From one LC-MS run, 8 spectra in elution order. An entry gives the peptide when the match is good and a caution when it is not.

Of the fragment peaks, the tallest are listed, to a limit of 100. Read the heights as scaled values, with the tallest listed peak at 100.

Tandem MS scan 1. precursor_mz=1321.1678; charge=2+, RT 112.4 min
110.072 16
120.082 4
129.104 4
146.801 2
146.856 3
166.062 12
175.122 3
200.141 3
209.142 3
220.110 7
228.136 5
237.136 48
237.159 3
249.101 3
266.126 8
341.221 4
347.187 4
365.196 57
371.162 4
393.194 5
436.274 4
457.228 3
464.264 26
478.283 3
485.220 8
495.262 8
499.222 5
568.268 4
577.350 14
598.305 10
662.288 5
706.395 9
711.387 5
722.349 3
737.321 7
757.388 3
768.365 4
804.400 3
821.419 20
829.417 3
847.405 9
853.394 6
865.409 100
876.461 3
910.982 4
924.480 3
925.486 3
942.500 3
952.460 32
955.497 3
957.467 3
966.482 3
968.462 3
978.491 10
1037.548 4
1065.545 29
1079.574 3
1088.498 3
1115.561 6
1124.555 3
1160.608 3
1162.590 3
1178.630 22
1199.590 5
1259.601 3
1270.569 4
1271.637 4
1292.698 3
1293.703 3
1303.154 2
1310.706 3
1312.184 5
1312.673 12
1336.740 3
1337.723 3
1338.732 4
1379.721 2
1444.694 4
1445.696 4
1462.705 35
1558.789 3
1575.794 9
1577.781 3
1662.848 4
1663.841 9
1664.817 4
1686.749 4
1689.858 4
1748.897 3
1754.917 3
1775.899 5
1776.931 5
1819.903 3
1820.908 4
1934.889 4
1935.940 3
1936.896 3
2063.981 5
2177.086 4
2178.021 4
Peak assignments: H immonium 110.072 | y1-H2O 129.104 | int QV-CO 200.141 | a2 209.142 | int QV 228.136 | b2 237.136 | int HQ 266.126 | int QVL 341.221 | b3-H2O 347.187 | b3 365.196 | int PGTD 371.162 | b4 464.264 | int HQVL 478.283 | int PSYH 485.220 | y4 495.262 | int PGTDQ 499.222 | b5 577.350 | int PSYHI 598.305 | b6 706.395 | y7 768.365 | b7-NH3 804.400 | b7 821.419 | y8-H2O 847.405 | y8 865.409 | b8 952.460 | y9 978.491 | a9 1037.548 | b9 1065.545 | y10 1115.561 | b10-H2O 1160.608 | b10 1178.630 | y13-H2O 1444.694 | y13-NH3 1445.696 | y13 1462.705 | y14 1575.794 | b14 1662.848 | b14 isotope 1663.841 | b15 1775.899 | y16 1819.903 | y16 isotope 1820.908 | y18 2063.981 | y19 2177.086
What it could be:
- VHQVLEDMIIPSYHIPGTDQYGK picked at isotope +1 | high, 99%

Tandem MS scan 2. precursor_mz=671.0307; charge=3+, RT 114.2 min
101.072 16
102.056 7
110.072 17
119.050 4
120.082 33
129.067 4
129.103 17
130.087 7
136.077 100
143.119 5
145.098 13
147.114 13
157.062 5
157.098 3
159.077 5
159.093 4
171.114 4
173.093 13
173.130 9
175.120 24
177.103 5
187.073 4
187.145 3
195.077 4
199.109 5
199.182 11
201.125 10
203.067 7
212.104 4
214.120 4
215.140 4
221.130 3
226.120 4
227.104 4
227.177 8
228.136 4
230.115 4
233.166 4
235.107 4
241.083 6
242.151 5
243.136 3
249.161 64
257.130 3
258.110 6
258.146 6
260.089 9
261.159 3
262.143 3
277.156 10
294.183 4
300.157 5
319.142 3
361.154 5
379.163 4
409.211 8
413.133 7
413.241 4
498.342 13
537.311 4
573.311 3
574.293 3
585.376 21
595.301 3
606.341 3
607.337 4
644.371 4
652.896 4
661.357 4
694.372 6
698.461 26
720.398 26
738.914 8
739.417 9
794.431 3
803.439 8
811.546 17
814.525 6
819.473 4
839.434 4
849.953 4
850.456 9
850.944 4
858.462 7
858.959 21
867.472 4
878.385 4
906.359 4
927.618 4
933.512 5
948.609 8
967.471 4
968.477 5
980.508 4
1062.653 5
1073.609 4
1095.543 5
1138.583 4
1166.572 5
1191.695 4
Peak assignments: Q immonium 101.072 | E immonium 102.056 | H immonium 110.072 | Y immonium 136.077 | int EG-CO 159.077 | int LS-CO 173.130 | y1 175.120 | int EG 187.073 | int LL-CO 199.182 | int LS 201.125 | int LE-CO 215.140 | int LL 227.177 | int QE-CO 230.115 | int IQ 242.151 | int LE 243.136 | a2 249.161 | int QE 258.110 | b2 277.156 | y4 498.342 | y5 585.376 | y11-NH3^2 644.371 | y11^2 652.896 | y6 698.461 | y13^2 738.914 | y13^2 isotope 739.417 | y14-H2O^2 794.431 | y14^2 803.439 | y7 811.546 | y15-H2O^2 858.462 | y15-NH3^2 858.959 | y15^2 867.472 | y8 948.609 | y9 1062.653 | y10 1191.695
What it could be:
- YIQEGDLENHLLSPIIR picked at isotope +1 | high, 99%

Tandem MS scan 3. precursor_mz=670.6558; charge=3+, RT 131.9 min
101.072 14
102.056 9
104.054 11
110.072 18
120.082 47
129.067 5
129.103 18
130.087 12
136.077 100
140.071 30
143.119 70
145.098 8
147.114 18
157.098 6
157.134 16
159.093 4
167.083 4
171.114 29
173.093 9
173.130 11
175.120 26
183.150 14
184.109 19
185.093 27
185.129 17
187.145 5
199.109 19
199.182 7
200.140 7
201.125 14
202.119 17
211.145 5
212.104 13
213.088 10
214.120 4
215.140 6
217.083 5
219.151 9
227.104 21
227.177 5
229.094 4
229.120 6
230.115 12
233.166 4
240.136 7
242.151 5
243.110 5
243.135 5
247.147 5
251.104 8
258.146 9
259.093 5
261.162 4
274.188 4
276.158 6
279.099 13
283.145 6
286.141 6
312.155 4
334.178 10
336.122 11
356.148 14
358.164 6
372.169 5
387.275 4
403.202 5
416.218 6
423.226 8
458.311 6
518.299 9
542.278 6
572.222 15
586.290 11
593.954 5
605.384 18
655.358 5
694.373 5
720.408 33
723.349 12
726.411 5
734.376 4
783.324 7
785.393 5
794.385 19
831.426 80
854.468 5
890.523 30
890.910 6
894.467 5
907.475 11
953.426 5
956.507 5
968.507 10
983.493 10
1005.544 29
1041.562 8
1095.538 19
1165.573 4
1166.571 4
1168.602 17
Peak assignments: a1 101.072 | E immonium 102.056 | M immonium 104.054 | H immonium 110.072 | F immonium 120.082 | y1-H2O 129.103 | y1-NH3 130.087 | Y immonium 136.077 | y1 147.114 | a2 202.119 | b2-H2O 212.104 | b2-NH3 213.088 | b2 230.115 | y2-H2O 258.146 | y2 276.158 | int DIG 286.141 | int PEE 356.148 | int AHY 372.169 | y3 423.226 | int PEETD 572.222 | y4 586.290 | y15^3 593.954 | y5 723.349 | b7-H2O 783.324 | y6 794.385 | y7 907.475 | b9-H2O 953.426 | y9 1095.538
What it could be:
- QTPEETDIGMIAHYFEK picked at isotope +1 | high, 99%

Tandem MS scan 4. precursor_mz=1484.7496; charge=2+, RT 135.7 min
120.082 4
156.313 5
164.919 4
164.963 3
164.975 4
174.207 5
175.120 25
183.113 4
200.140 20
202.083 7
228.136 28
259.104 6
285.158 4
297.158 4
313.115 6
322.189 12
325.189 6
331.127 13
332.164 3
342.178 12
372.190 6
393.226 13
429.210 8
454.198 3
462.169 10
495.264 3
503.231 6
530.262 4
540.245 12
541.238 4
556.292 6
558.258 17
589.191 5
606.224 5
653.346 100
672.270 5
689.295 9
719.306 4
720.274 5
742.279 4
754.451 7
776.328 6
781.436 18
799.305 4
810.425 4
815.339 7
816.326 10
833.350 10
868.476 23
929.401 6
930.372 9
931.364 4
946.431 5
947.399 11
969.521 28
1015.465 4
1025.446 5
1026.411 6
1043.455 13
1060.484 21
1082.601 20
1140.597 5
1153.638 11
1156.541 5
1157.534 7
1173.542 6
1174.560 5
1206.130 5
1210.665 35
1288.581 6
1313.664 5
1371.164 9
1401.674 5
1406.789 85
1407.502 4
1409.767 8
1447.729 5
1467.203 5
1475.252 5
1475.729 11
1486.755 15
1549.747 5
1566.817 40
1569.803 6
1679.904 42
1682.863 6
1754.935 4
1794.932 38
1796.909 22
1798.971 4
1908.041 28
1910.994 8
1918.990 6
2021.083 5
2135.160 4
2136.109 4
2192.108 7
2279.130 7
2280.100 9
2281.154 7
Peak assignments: F immonium 120.082 | y1 175.120 | a2 200.140 | int NS 202.083 | b2 228.136 | int SGN 259.104 | int GNI 285.158 | int NSE-H2O 313.115 | y2 322.189 | int PVGA 325.189 | int NSE 331.127 | int PYA 332.164 | b3 342.178 | int SGNI 372.190 | y3 393.226 | b4 429.210 | int NSEM 462.169 | a5 530.262 | b5-H2O 540.245 | y4 556.292 | b5 558.258 | y5 653.346 | b6-NH3 672.270 | b6 689.295 | b7 776.328 | y6 781.436 | b8-H2O 815.339 | b8-NH3 816.326 | b8 833.350 | y7 868.476 | b9-NH3 930.372 | b9 947.399 | y8 969.521 | b10-NH3 1043.455 | b10 1060.484 | y9 1082.601 | y10 1153.638 | b11-NH3 1156.541 | y11 1210.665 | b12 1288.581 | y24^2 1313.664 | b13 1401.674 | y13 1406.789 | precursor-H2O^2 1475.252 | precursor-NH3^2 1475.729 | y14 1566.817 | y15 1679.904 | y16 1794.932 | y17 1908.041 | y18 2021.083 | y19 2135.160
What it could be:
- NINSEMSGNIIDLC[Carbamidomethyl]PVGALTSKPYAFR picked at isotope +1 | high, 99%

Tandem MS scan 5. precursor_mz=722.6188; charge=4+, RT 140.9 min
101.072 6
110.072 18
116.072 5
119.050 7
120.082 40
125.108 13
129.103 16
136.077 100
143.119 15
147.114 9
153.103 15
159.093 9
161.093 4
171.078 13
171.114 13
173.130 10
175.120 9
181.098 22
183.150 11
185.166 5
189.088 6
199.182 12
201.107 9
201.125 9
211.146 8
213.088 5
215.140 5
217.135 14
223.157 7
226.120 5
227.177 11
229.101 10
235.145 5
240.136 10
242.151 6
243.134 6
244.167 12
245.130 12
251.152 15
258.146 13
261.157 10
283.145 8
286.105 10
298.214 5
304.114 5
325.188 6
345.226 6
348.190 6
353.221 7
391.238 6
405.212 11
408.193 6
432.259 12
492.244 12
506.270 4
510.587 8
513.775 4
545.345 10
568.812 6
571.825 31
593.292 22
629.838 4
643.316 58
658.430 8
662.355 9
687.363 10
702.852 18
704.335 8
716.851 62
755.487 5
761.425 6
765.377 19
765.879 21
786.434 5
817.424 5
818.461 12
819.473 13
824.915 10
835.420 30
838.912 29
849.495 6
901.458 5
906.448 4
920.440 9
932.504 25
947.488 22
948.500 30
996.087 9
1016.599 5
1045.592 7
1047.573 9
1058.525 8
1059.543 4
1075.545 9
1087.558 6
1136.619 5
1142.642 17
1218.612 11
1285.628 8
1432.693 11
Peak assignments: H immonium 110.072 | F immonium 120.082 | y1-H2O 129.103 | Y immonium 136.077 | int LG-CO 143.119 | y1 147.114 | int TS-CO 161.093 | int TS-H2O 171.078 | int LG 171.114 | int PI-CO 183.150 | int TS 189.088 | int LI-CO 199.182 | int PI 211.146 | int LE-CO 215.140 | int FP-CO 217.135 | a2 223.157 | int LI 227.177 | int LE 243.134 | int FP 245.130 | b2 251.152 | y2 261.157 | y3 348.190 | y4 405.212 | int PFY 408.193 | y5 492.244 | b14^3 510.587 | b9^2 513.775 | y6 593.292 | b12^2 643.316 | b6 687.363 | b13^2 716.851 | b14^2 765.377 | b14^2 isotope 765.879 | y8 835.420 | b15^2 838.912 | b16^2 920.440 | y9 948.500 | y10 1047.573 | b12 1285.628 | b13 1432.693
What it could be:
- HLGLEHPIESGDFPFYVLIETSGSNK picked at isotope +1 | high, 99%

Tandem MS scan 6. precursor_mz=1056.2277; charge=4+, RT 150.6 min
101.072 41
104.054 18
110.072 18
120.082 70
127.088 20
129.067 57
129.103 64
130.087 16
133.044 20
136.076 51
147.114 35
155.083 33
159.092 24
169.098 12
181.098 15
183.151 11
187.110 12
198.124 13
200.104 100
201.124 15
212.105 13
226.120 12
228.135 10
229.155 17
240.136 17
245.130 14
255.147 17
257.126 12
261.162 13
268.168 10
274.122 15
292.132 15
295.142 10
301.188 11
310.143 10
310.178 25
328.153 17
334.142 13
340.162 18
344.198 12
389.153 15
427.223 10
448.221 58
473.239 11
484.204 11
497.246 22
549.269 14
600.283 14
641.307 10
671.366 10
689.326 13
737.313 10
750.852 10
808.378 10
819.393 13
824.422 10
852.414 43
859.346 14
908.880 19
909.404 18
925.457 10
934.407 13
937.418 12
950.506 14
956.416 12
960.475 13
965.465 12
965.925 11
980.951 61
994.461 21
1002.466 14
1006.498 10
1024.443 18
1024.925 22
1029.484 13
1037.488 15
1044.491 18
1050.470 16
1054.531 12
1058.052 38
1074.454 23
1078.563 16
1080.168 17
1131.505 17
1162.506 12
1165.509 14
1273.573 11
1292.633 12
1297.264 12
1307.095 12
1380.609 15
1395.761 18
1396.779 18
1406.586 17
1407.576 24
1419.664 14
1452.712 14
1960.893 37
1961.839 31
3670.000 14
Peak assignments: a2 101.072 | M immonium 104.054 | H immonium 110.072 | b2 129.067 | y1-H2O 129.103 | y1-NH3 130.087 | C(cam) immonium 133.044 | Y immonium 136.076 | y1 147.114 | W immonium 159.092 | b3 200.104 | int GQA 257.126 | int AAM 274.122 | int PTE-H2O 310.143 | y2 310.178 | int PTE 328.153 | int C[Carbamidomethyl]LD 389.153 | int PTEV 427.223 | y3 473.239 | y5 689.326 | b15^2 737.313 | y13-H2O^2 808.378 | y7 934.407 | y16^2 980.951 | y17^2 1037.488 | y9 1162.506 | y33^3 1297.264 | y11 1406.586 | y16 1960.893
What it could be:
- GAAMGC[Carbamidomethyl]SNPHPHGQAWC[Carbamidomethyl]LDVIPTEVKDELDNMSEYYK picked at isotope +2 | low, 55%
- GAAMGC[Carbamidomethyl]SN[Deamidated]PHPHGQAWC[Carbamidomethyl]LDVIPTEVKDELDNMSEYYK picked at isotope +1 | very low, 25%
- GAAMGC[Carbamidomethyl]SNPHPHGQ[Deamidated]AWC[Carbamidomethyl]LDVIPTEVKDELDNMSEYYK picked at isotope +1 | very low, 10%
Deamidation and a 13C precursor both add about 1 Da.

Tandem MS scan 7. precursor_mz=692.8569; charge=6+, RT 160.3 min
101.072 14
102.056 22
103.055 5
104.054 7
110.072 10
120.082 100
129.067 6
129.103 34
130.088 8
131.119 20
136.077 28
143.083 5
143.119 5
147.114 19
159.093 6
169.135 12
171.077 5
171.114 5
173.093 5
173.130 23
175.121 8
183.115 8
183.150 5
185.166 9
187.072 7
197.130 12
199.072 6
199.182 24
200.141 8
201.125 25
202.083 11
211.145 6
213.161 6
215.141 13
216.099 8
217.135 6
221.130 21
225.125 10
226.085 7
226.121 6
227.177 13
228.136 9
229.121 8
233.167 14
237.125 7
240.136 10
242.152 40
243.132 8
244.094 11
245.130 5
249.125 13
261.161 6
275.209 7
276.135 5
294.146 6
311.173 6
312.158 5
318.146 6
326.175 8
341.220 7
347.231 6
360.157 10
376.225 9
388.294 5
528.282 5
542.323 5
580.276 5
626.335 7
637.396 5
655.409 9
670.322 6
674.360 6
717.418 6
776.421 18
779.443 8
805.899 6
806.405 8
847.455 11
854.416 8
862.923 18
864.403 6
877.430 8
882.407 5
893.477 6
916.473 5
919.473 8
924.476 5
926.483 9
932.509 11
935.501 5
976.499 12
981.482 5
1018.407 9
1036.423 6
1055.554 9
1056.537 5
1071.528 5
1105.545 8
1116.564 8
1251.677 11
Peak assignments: Q immonium 101.072 | E immonium 102.056 | H immonium 110.072 | F immonium 120.082 | y1-H2O 129.103 | y1-NH3 130.088 | y1 147.114 | b2-NH3 225.125 | b2 242.152 | y2 275.209 | int DVP 312.158 | int PVE 326.175 | b3 341.220 | y3 388.294 | y8^2 528.282 | y10^2 626.335 | b13-NH3^2 670.322 | y6 779.443 | y7 926.483 | y8 1055.554 | y19^2 1116.564 | y10 1251.677
What it could be:
- LQVADNKDEAASNISTFLNSSIVEHDVPVEFFEDLKK picked at isotope +3 | medium, 80%

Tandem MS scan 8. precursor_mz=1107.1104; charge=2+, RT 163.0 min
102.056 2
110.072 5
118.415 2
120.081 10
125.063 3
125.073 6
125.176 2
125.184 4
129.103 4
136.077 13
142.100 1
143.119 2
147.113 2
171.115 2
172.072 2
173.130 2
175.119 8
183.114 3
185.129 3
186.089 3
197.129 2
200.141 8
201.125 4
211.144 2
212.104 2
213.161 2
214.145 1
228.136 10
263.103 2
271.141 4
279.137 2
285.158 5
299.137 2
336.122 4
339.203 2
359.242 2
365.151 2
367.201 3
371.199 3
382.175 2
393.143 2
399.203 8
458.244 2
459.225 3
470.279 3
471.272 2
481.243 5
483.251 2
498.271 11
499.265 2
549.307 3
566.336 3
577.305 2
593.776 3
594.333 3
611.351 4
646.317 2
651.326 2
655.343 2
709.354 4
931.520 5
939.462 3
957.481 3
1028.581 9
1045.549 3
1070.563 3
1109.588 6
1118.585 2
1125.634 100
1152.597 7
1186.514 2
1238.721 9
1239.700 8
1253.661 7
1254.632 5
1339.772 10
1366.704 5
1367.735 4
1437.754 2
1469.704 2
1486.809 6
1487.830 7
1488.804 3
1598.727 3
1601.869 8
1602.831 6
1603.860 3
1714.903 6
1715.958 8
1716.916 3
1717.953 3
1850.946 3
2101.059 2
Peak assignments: F immonium 120.081 | int LG-CO 143.119 | int LG 171.115 | int GN 172.072 | int SL-CO 173.130 | y1 175.119 | int SL-H2O 183.114 | int AL 185.129 | a2 200.141 | int SL 201.125 | int LP 211.144 | int VL 213.161 | b2 228.136 | int DF 263.103 | int GNV 271.141 | b3 285.158 | y3 359.242 | b4-NH3 382.175 | b4 399.203 | a5 470.279 | b5-NH3 481.243 | b5 498.271 | b6-NH3 594.333 | b6 611.351 | b7-NH3 709.354 | y9 931.520 | b9-NH3 957.481 | y10 1028.581 | b10-NH3 1070.563 | y11 1125.634 | y12 1238.721 | y13 1339.772 | y15 1601.869
What it could be:
- NLGNVLDFTLPPPSSLTSALR picked at isotope +1 | high, 99%

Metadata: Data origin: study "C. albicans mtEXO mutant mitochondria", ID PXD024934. Sample source (organism): Candida albicans. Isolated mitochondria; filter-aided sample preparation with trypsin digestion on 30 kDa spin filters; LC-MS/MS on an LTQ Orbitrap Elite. The sample: material: isolated mitochondria; extract: FASP trypsin digest. The digest was prepared with trypsin. Note that the data were acquired on LTQ Orbitrap Elite with HCD fragmentation.